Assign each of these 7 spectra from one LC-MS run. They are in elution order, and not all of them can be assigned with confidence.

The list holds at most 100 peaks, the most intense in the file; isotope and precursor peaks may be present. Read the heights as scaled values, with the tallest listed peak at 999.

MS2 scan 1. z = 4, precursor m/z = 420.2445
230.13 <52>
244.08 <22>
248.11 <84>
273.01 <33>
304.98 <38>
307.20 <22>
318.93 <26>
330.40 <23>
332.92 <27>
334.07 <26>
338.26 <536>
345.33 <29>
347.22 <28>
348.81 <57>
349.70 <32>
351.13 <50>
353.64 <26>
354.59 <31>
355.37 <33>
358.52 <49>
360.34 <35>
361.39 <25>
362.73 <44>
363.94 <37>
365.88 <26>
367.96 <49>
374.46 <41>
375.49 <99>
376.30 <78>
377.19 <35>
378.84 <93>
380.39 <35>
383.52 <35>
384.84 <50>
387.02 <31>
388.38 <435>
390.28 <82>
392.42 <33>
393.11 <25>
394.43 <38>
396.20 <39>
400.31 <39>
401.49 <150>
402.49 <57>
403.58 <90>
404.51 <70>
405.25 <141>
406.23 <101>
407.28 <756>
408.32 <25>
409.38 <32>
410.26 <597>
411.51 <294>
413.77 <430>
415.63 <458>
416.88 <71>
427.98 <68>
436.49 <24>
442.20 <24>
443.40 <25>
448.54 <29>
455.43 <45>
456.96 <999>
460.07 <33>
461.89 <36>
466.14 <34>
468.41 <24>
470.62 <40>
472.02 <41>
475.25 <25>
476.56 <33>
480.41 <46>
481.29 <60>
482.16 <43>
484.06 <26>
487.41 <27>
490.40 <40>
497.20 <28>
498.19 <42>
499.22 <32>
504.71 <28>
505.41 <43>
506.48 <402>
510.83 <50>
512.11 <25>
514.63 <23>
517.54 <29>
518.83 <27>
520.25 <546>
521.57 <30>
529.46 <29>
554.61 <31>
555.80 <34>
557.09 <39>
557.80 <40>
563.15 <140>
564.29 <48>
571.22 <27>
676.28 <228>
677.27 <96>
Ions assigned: none made
Proposed peptide: none found
Observed mass: 1676.949 Da

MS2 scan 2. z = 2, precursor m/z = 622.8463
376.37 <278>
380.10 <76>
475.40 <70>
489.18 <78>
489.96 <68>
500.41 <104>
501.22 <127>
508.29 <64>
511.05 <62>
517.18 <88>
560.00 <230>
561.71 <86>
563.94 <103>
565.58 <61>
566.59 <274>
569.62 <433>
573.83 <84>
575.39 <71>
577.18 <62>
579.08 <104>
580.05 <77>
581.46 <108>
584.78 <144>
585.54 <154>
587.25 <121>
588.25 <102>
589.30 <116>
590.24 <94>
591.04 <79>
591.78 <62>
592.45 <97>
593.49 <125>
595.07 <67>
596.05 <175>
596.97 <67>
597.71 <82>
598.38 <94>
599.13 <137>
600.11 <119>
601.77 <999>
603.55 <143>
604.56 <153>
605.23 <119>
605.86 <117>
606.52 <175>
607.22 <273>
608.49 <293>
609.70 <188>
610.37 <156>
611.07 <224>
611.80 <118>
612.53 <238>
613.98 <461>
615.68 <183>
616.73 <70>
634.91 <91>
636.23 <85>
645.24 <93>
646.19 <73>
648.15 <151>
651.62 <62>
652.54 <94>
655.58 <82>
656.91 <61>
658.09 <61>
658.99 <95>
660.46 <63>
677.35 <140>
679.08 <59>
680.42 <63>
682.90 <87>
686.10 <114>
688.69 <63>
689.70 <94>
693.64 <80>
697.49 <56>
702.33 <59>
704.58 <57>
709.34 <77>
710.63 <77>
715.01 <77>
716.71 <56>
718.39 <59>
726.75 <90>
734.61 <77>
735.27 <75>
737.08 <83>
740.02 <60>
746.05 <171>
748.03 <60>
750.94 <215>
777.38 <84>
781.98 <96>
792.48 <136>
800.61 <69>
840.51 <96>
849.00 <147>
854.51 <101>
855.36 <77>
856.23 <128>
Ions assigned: none made
Proposed peptide: unidentified
Observed mass: 1243.678 Da

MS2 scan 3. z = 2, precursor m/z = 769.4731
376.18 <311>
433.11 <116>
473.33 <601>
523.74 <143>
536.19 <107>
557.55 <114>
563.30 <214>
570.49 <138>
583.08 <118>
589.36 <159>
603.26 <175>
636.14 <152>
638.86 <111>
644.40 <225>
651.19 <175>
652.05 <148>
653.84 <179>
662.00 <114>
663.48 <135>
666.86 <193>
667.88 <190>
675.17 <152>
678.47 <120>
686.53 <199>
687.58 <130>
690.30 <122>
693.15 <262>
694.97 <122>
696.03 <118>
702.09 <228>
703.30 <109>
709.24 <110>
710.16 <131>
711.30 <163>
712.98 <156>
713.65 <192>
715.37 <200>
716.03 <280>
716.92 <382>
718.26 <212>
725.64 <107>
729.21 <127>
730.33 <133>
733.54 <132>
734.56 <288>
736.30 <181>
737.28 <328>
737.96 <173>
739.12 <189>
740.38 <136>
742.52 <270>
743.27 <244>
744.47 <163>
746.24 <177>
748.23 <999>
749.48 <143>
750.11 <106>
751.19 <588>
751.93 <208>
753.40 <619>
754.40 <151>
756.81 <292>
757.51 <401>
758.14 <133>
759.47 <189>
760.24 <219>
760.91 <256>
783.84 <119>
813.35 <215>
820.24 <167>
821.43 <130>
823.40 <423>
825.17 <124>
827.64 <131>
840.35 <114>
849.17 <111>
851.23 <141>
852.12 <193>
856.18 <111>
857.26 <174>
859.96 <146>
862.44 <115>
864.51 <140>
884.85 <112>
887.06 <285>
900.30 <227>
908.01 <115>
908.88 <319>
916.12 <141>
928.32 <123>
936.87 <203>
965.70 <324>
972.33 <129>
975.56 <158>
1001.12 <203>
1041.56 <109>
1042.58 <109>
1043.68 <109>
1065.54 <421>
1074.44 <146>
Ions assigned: {"376.18": "y1 +K[TMT6plex]", "473.33": "y2 +P", "715.37": "y4 +LE", "975.56": "y6 +FI", "563.30": "b3 +[TMT6plex]-SFV", "823.40": "b5 +FI", "1065.54": "b7 +LE"}
Proposed peptide: [TMT6plex]-SFVFILEPK[TMT6plex]
Reliability: 75%
Alternatives: n/a
Observed mass: 1536.932 Da

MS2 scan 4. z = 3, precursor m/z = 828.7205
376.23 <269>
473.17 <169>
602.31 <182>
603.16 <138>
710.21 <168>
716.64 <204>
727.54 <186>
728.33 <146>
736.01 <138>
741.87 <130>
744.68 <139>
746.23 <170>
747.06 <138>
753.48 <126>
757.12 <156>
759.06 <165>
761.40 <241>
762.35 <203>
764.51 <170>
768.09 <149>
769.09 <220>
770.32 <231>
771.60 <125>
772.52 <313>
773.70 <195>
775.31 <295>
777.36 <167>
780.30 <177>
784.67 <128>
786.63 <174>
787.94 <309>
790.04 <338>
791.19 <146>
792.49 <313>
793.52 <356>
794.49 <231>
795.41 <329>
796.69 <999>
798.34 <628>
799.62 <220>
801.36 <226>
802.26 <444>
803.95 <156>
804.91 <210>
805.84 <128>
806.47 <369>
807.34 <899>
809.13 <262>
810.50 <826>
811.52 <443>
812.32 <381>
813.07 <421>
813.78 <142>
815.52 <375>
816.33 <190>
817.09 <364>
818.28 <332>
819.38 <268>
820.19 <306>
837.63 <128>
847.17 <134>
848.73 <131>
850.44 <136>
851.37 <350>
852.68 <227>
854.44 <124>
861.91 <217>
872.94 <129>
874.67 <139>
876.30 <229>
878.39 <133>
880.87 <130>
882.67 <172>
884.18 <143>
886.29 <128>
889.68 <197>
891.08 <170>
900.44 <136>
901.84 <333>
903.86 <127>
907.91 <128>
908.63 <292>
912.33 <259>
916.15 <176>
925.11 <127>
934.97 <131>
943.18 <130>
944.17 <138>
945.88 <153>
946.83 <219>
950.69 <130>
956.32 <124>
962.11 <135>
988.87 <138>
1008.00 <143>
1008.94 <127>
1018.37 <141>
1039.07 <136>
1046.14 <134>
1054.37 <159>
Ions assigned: none made
Proposed peptide: no reliable match
Observed mass: 2483.140 Da

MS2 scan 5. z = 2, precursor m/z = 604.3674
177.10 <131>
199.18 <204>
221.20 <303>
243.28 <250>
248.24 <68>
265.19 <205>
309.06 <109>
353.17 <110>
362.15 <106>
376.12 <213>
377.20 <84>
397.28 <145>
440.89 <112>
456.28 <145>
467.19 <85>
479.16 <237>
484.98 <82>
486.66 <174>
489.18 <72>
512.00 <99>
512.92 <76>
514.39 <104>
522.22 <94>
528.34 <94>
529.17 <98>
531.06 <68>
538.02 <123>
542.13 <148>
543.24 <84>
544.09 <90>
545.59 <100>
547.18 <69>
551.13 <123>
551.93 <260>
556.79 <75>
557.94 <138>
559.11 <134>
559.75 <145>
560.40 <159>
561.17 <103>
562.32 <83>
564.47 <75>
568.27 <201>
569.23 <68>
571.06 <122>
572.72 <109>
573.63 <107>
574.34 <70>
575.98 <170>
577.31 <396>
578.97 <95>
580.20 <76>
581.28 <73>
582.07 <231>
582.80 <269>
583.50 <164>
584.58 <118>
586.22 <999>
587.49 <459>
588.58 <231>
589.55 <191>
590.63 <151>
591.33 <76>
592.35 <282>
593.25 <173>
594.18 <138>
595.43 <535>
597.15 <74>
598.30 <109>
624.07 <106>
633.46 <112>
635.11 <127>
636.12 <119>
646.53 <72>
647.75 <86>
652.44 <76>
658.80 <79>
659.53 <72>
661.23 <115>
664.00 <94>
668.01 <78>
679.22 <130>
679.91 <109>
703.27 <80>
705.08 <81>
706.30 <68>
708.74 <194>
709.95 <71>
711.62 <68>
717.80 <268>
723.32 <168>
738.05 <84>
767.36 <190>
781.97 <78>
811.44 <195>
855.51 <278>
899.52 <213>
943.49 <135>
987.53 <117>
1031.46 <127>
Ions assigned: none made
Proposed peptide: none found
Observed mass: 1206.720 Da

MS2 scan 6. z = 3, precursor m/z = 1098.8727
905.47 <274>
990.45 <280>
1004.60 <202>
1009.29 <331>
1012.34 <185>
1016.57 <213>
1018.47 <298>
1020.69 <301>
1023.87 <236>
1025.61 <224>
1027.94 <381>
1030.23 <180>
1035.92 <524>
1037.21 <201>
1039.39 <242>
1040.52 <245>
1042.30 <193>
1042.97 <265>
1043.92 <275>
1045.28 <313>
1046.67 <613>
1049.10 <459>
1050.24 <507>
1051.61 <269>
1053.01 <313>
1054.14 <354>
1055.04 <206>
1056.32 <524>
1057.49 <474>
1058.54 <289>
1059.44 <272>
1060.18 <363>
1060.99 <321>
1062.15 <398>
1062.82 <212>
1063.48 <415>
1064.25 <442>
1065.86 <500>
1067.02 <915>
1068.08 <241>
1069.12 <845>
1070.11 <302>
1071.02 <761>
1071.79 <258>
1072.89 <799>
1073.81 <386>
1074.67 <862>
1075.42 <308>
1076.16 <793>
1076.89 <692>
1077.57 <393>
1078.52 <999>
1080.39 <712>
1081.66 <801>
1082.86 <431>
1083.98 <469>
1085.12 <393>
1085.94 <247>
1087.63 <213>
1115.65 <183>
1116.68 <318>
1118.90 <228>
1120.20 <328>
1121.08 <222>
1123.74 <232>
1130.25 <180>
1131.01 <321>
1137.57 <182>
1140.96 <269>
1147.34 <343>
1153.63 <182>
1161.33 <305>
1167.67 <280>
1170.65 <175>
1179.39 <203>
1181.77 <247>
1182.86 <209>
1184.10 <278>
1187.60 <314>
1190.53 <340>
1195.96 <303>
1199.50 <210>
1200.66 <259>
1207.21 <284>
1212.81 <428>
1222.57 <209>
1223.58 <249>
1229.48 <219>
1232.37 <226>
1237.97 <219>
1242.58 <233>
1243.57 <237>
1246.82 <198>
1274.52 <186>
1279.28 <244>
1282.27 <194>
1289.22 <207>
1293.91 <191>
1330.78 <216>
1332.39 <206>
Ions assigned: none made
Proposed peptide: unassigned
Observed mass: 3293.596 Da

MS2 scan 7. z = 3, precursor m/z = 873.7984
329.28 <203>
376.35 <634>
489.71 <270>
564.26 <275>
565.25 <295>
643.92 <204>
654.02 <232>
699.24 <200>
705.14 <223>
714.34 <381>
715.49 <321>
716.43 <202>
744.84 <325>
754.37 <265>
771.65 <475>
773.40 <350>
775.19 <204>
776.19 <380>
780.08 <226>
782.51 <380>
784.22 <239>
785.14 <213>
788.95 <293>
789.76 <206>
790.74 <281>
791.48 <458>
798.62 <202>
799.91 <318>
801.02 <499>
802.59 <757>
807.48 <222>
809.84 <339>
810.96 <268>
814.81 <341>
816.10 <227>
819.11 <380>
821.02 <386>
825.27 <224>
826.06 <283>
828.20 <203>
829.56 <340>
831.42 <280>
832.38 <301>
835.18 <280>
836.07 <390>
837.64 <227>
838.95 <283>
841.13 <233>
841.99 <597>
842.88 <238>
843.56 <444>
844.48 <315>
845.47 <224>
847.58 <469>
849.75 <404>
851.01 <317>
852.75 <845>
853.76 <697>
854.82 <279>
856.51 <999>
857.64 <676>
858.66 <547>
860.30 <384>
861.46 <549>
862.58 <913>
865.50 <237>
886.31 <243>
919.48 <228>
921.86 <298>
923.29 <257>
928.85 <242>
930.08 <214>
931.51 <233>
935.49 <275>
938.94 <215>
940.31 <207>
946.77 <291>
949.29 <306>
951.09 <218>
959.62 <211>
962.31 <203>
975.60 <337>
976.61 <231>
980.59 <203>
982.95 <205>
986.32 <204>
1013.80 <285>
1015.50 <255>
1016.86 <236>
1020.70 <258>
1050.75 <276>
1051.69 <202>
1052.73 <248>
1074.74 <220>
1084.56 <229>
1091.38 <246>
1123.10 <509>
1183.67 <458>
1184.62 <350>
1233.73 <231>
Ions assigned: none made
Proposed peptide: not identified
Observed mass: 2618.373 Da

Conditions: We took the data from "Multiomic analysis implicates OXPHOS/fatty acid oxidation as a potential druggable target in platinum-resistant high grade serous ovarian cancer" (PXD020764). The analysed material came from Homo sapiens. Paired high grade serous ovarian cancer cell lines taken from three patients before and after acquiring platinum resistance were treated with carboplatin (8 and 24 hours) or vehicle, in biological triplicate, and profiled by multiomics to find pathways linked to resistance. These runs are the acetylome of the cell lines, multiplexed as six TMT-10plex groups, each with a pooled bridge channel. Conditions of this sample: material: cells; health: high grade serous ovarian cancer; extract: acetyl-lysine peptide enrichment (acetylome); multiplexed conditions: cell line pairs (platinum-sensitive and resistant), carboplatin 8 h, 24 h or vehicle, plus bridge channel. The peptides come from proteins digested with trypsin. The measurements used Orbitrap Fusion as the mass spectrometer and CID for fragmentation. Expect fragment mass errors of up to 0.5 m/z.